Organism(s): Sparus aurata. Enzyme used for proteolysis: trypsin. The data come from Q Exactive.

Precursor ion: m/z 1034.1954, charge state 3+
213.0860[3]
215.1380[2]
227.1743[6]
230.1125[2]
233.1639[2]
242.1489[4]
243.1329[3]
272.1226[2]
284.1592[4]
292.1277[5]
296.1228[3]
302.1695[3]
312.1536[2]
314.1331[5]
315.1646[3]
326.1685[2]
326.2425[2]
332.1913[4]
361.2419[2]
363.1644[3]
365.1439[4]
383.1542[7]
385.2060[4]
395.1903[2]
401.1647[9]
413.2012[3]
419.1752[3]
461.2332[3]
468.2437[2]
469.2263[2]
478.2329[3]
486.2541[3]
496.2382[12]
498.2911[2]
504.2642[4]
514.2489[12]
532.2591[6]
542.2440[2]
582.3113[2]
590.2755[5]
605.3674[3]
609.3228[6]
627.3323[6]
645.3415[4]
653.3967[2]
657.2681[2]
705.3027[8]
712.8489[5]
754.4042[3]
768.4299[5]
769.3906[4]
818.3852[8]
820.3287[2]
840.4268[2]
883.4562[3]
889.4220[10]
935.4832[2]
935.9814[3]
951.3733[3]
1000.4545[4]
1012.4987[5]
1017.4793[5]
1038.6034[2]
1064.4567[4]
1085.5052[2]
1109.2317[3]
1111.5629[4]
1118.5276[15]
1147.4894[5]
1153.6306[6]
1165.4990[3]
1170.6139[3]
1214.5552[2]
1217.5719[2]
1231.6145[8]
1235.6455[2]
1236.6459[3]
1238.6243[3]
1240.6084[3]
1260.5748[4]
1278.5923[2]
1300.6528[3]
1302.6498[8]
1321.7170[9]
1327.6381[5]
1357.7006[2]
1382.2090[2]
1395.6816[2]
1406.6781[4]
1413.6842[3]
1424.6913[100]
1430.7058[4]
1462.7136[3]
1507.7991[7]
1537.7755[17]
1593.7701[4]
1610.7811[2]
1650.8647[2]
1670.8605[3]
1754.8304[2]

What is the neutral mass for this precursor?
M = (m/z − 1.00728) × 3 = 3099.564 Da.

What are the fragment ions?
y3 +QGK	332.19
y4 +E	461.23
y5 +E	590.28
y6 +D	705.30
y7 +L	818.39
y8 +A	889.42
y9 +Q	1017.48
y10 +T	1118.53
y11 +L	1231.61
y12 +A	1302.65
y13 +Q	1430.71
y14 +Y	1593.77
b6	653.40
b9 +QTR	1038.60
b10 +D	1153.63
b12 +PA	1321.72
b13 +W	1507.80
b13^2+	754.40
b14 +Y	1670.86
b16^2+ +QA	935.48
y3-17	315.16
y9-17	1000.45
y13-17	1413.68
internal YQA	363.16
b16^2+ isotope	935.98

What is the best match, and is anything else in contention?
{"AILQNIQTRDPAWYQALTQALDEEQGK": 0.99}
Further peaks fit a co-eluting peptide: ETTSLLPSEVEDYMLTLK, charge 2, m/z 1035.02; its peaks: y3 361.24, b4 419.18, b5 532.26, y5 605.37, b6 645.34, y6 768.43, y7 883.46, y8 1012.50, y9 1111.56, y10 1240.61, y11 1327.64, y12 1424.69, y13 1537.78, y14 1650.86